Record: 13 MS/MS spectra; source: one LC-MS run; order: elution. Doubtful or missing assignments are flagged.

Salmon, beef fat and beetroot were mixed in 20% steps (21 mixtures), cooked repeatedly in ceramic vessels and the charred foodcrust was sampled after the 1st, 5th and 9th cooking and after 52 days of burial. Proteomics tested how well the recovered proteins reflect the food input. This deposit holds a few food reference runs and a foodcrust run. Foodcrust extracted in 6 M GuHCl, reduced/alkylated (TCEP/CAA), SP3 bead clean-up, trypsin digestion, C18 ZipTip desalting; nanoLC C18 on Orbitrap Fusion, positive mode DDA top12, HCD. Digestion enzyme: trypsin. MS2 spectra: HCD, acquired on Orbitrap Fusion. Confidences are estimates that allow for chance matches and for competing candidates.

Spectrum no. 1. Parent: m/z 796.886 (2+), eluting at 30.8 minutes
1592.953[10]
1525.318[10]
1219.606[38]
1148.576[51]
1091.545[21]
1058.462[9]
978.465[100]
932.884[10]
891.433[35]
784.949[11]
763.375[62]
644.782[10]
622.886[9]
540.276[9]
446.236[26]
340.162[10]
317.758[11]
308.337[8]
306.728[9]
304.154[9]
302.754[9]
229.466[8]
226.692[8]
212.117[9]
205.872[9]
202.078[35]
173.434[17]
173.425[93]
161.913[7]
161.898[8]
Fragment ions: y4 (446.236), y7 (763.375), y9 (891.433), y10 (978.465), y11 (1091.545), y12 (1148.576), y13 (1219.606)
Sequences that fit: {"GSTGAAGISGAP[+15.9949]GFP[+15.9949]GTR": "40%"}

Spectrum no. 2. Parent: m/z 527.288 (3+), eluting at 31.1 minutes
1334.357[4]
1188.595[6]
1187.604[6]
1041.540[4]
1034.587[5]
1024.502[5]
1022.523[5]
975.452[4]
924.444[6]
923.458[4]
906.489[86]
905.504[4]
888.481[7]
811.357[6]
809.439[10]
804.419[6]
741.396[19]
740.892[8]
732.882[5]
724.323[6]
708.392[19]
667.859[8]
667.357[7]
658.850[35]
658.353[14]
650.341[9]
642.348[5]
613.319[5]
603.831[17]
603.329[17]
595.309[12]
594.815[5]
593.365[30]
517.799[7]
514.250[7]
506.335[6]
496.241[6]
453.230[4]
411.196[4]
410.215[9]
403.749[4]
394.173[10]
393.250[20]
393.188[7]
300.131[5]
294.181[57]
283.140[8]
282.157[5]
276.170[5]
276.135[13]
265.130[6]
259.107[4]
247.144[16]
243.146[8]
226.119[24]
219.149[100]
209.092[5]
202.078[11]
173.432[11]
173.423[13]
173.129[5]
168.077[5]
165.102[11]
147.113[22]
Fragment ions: y1 (147.113), a2 (219.149), NK internal (243.146), b2 (247.144), FQ internal (276.135), y2-H2O (276.170), y2 (294.181), QGN internal (300.131), y3 (393.250), y4 (506.335), PTN[+0.9840]SI internal (514.250), y9++ (517.799), y5 (593.365), y11-NH3++ (594.815), y11++ (603.329), y11++ isotope (603.831), PTN[+0.9840]SIV internal (613.319), y12-H2O++ (658.353), y12-NH3++ (658.850), y12++ (667.357), y12++ isotope (667.859), y6 (708.392), y13++ (740.892), y7 (809.439), y8-H2O (888.481), y8 (906.489), y9 (1034.587), b11 (1187.604)
Sequences that fit: {"VFQGNKPTN[+0.9840]SIVFK": "99%"}

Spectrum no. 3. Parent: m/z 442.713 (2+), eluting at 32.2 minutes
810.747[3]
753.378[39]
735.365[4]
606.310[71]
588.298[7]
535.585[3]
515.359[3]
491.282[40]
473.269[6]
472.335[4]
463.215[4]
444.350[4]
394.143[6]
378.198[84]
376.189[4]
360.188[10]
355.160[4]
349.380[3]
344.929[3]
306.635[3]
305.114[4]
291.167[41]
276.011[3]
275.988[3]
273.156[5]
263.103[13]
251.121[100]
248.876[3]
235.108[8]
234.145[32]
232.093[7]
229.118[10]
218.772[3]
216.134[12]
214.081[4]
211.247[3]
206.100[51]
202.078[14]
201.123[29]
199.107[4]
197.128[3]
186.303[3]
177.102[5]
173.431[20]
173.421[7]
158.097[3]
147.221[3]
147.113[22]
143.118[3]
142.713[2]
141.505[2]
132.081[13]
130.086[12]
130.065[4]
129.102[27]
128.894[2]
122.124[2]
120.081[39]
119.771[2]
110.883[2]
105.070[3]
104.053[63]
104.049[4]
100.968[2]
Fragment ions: immonium M (104.053), immonium F (120.081), y1-H2O (129.102), y1-NH3 (130.086), y1 (147.113), IS internal (201.123), SGS-H2O internal (214.081), y2-H2O (216.134), DI internal (229.118), SGS internal (232.093), y2 (234.145), FD-CO internal (235.108), a2 (251.121), FD internal (263.103), y3-H2O (273.156), y3 (291.167), y4-H2O (360.188), FDI internal (376.189), y4 (378.198), b3 (394.143), y5-H2O (473.269), y5 (491.282), y6-H2O (588.298), y6 (606.310), y7-H2O (735.365), y7 (753.378)
Sequences that fit: {"MFDISGSK": "99%"}

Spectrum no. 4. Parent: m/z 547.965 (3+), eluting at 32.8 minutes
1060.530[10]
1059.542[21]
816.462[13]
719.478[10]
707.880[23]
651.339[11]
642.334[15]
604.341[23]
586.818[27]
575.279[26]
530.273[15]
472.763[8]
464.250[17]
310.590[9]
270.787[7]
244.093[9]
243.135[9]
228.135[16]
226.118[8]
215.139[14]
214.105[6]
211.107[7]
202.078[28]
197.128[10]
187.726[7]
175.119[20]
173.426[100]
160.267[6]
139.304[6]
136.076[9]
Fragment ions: y1 (175.119), b2-NH3 (211.107), LE-CO internal (215.139), b2 (228.135), LE internal (243.135), N[+0.9840]Q internal (244.093), y8-NH3++ (464.250), y8++ (472.763), y9++ (530.273), y5 (575.279), y10++ (586.818), y11-H2O++ (642.334), y11++ (651.339), y12++ (707.880), y7 (816.462), y9 (1059.542)
Sequences that fit: {"VQLELN[+0.9840]QIKGEVDR": "95%", "VQLELNQ[+0.9840]IKGEVDR": "5%"}
Localization is not certain.

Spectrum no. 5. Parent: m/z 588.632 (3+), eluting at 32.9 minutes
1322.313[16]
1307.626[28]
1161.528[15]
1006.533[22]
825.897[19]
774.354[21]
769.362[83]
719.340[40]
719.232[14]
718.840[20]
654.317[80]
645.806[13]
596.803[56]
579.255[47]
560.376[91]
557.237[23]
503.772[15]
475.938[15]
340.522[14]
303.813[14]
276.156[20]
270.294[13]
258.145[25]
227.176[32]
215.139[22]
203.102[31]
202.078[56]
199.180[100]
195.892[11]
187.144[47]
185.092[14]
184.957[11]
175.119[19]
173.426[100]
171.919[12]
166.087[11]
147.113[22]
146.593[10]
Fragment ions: y1 (147.113), LT-CO internal (187.144), a2 (199.180), y3++ (203.102), LT internal (215.139), b2 (227.176), y2-H2O (258.145), y2 (276.156), y8++ (503.772), y10++ (596.803), y11-NH3++ (645.806), y11++ (654.317), y12++ (718.840), y13++ (769.362), y14++ (825.897), y8 (1006.533), y11 (1307.626)
Sequences that fit: {"LLTEN[+0.9840]GEFGRQLEEK": "99%"}

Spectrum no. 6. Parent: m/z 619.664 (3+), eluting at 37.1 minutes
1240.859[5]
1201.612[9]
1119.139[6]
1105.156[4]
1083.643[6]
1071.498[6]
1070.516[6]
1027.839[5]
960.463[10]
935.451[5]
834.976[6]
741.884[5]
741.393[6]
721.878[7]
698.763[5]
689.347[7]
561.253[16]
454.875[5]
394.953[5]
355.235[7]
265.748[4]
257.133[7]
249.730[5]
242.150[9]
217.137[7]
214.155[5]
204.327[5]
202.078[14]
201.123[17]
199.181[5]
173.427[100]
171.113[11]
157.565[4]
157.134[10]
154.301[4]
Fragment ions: b2 (171.113), IQL internal (355.235), y5 (561.253), y6 (689.347), y13++ (721.878), y9 (960.463), y10-H2O (1070.516), y10-NH3 (1071.498), y11 (1201.612)
Sequences that fit: {"AVMIQLLQGDVKPSKDD": "90%"}

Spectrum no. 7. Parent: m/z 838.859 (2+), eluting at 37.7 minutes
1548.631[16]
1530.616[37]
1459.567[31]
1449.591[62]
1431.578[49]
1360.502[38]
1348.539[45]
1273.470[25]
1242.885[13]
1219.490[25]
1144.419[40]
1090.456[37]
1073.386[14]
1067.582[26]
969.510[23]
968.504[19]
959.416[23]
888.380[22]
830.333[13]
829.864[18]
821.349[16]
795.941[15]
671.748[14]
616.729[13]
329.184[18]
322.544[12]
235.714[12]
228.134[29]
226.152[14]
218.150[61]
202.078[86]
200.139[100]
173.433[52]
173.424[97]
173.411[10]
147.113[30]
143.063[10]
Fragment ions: y1 (147.113), a2 (200.139), y2 (218.150), b2 (228.134), b3 (329.184), p-H2O++ (829.864), y8 (888.380), y9 (959.416), y10 (1090.456), b10 (1144.419), y11 (1219.490), b11 (1273.470), y12 (1348.539), b12 (1360.502), y13-H2O (1431.578), y13 (1449.591), b13 (1459.567), b14 (1530.616)
Sequences that fit: {"NLTEEMASMDESVAK and a sodium ion in place of a proton (+21.982 Da), position not fixed by the fragments": "90%"}

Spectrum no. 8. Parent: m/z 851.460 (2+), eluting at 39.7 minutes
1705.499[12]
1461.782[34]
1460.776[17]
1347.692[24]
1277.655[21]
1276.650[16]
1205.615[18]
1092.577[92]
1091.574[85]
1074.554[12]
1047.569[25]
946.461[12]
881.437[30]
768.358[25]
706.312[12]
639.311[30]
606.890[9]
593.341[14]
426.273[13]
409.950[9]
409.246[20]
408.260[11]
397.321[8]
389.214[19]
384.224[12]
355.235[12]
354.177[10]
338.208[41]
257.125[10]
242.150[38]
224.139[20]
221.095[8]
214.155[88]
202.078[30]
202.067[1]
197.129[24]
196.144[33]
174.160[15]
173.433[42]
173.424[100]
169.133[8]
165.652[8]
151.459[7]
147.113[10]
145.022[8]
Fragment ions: y1 (147.113), a2 (214.155), b2-H2O (224.139), b2 (242.150), AAN internal (257.125), b3-NH3 (338.208), AANP internal (354.177), b3 (355.235), y4 (389.214), b4-H2O (408.260), b4-NH3 (409.246), b4 (426.273), b6-H2O (593.341), y6 (639.311), y7 (768.358), y8 (881.437), y10-NH3 (1074.554), y10 (1091.574), y10 isotope (1092.577), y11 (1205.615), y12 (1276.650), y12 isotope (1277.655), y13 (1347.692), y14 (1460.776)
Sequences that fit: {"QIIAANPLLESYGNAK": "99%"}

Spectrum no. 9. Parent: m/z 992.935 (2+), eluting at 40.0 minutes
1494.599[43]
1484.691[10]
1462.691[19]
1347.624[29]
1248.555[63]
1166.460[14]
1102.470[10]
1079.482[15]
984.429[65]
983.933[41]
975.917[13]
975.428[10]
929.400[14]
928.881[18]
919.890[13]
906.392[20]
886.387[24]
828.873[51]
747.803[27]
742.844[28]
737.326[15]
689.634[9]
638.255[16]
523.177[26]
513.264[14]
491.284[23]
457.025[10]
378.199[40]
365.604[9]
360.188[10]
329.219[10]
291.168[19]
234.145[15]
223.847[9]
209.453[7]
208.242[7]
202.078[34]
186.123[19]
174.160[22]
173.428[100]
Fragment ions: a2 (186.123), y2 (234.145), y3 (291.168), y4-H2O (360.188), y4 (378.199), y5 (491.284), b6 (638.255), b7 (737.326), y13++ (742.844), b13++ (747.803), y15++ (828.873), y16++ (886.387), b17++ (919.890), p-H2O++ (983.933), p-NH3++ (984.429), b10 (1079.482), y11 (1248.555), y12 (1347.624), y13 (1484.691), b13 (1494.599)
Sequences that fit: {"NVDGDHVNLDMFDISGSK plus a sodium ion in place of a proton (+21.982 Da), site not determined": "90%"}

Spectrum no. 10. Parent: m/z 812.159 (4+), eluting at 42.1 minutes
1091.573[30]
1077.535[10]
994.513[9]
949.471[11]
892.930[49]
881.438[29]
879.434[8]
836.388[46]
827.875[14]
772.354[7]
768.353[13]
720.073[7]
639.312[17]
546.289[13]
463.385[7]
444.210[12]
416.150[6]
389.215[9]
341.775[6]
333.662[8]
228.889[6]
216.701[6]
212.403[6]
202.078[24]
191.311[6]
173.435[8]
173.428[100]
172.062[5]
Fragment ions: y4 (389.215), b4 (444.210), y10++ (546.289), y6 (639.312), y7 (768.353), b14++ (772.354), b15-NH3++ (827.875), b15++ (836.388), y8 (881.438), b16++ (892.930), b17++ (949.471), b20++ (1077.535), y10 (1091.573)
Sequences that fit: {"KEADPNKMQGSLEDQIIAANPLLESYGNAK with an M+1 precursor": "90%"}

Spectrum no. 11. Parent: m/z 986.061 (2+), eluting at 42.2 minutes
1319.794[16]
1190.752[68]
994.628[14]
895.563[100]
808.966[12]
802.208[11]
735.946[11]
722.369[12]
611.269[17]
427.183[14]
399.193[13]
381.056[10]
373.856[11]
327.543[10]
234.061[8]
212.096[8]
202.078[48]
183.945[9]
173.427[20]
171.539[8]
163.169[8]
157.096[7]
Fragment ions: PAEE internal (427.183), PSPAEE internal (611.269), y16++ (808.966), y9 (895.563), y10 (994.628), y12 (1190.752), y13 (1319.794)
Sequences that fit: {"AVPSPAEEPVVPPTLVAGLK": "90%"}

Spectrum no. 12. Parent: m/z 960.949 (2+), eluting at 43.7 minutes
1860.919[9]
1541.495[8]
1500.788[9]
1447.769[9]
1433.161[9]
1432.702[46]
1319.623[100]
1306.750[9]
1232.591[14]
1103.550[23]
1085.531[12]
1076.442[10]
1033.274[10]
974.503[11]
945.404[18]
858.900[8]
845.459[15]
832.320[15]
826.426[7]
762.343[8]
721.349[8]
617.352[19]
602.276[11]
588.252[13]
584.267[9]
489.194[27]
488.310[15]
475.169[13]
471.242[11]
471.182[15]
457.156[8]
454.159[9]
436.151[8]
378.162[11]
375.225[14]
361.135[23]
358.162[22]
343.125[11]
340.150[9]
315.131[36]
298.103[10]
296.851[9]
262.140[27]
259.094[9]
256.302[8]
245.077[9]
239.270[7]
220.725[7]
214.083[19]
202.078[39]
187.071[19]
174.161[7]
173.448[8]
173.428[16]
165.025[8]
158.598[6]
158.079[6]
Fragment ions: GE internal (187.071), b3-H2O (214.083), DE internal (245.077), EE internal (259.094), y2 (262.140), GEQ internal (315.131), EID-H2O internal (340.150), b4-H2O (343.125), EID internal (358.162), b4 (361.135), y3 (375.225), b5-H2O (471.182), IDEL internal (471.242), SEEE internal (475.169), y4 (488.310), b5 (489.194), b6-H2O (584.267), b6 (602.276), y5 (617.352), y7 (845.459), y8 (974.503), b10 (1076.442), y9-H2O (1085.531), y9 (1103.550), y10 (1232.591), y11 (1319.623), y12 (1432.702)
Sequences that fit: {"SSGEQISEEEIDELLKD": "99%"}

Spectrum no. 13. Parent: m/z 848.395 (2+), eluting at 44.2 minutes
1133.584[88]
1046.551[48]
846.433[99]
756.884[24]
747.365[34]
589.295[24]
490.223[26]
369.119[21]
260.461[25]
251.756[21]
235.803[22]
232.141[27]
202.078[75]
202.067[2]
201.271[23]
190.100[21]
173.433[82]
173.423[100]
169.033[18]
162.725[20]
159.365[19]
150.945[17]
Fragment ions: y2 (232.141), y4 (490.223), y5 (589.295), y7 (747.365), y8 (846.433), y10 (1046.551), y11 (1133.584)
Sequences that fit: {"ADDNFSSIVSAVEEGR": "90%"}